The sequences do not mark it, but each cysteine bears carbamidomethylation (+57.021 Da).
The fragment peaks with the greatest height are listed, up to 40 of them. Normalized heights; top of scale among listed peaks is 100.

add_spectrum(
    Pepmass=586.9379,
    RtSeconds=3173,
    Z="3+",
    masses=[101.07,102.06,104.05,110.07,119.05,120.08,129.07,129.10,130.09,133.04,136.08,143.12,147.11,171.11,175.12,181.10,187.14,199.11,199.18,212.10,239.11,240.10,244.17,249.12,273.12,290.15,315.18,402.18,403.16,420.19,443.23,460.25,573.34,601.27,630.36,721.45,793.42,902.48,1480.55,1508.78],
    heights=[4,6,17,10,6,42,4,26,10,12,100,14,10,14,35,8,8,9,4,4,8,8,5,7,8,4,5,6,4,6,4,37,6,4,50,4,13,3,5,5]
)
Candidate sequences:
* QQYPTMGCYGIGIDR 99%
Modifications: only the fixed ones
Formula: C75H115N21O24S2
Share of listed intensity explained: 69%
Protein match: Proline--tRNA ligase (proS, A0A0B7H3D2)
Position in protein: 439-453
Order taken from the database: Q1-Y3, P4-C8, G12-I13
Labelled peaks: a1 101.07, M immonium 104.05, C(cam) immonium 133.04, Y immonium 136.08, int GI-CO 143.12, int GI 171.11, y1 175.12, int PT-H2O 181.10, int PT 199.11, b2-H2O 239.11, b2-NH3 240.10, y2-NH3 273.12, y2 290.15, b3-H2O 402.18, b3-NH3 403.16, b3 420.19, y4-NH3 443.23, y4 460.25, y5 573.34, b5-NH3 601.27, y6 630.36, y7 793.42

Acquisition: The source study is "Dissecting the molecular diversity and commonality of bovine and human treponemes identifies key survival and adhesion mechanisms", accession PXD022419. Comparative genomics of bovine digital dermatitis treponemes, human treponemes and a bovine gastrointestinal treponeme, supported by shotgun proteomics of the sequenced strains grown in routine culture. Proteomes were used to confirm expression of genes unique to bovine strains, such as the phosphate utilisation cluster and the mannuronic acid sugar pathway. Experimental condition: material: cell pellet. The proteins underwent trypsin digestion. Measured on Q Exactive.